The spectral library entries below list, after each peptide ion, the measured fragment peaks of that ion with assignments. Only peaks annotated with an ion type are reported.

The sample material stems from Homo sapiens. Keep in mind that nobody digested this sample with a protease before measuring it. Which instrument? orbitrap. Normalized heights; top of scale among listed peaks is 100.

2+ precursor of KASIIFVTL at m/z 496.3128
120.081,87 "imm(F)"
132.102,90 "y1+"
173.129,18 "internal SI-CO"
183.113,10 "b2-NH3+"
199.181,6 "internal II-CO"
200.139,10 "b2+"
201.123,26 "internal SI"
215.139,22 "y2-H2O+"
219.149,12 "internal FV-CO"
227.176,6 "internal II"
233.150,100 "y2+"
233.164,12 "internal IF-CO"
247.145,7 "internal FV"
254.150,14 "internal ASI-H2O"
261.160,10 "internal IF"
269.161,7 "b3-H2O+"
272.161,9 "internal ASI"
287.171,10 "b3+"
314.208,18 "y3-H2O+"
330.181,6 "internal FVT-H2O"
348.192,7 "internal FVT"
372.260,17 "a4+"
382.246,8 "b4-H2O+"
400.256,21 "b4+"
461.276,18 "y4-H2O+"
485.345,25 "a5+"
513.339,44 "b5+"
632.413,26 "a6+"
642.397,7 "b6-H2O+"
660.408,77 "b6+"
731.482,7 "a7+"
759.476,16 "b7+"
Estimated confidence: almost certain, 99%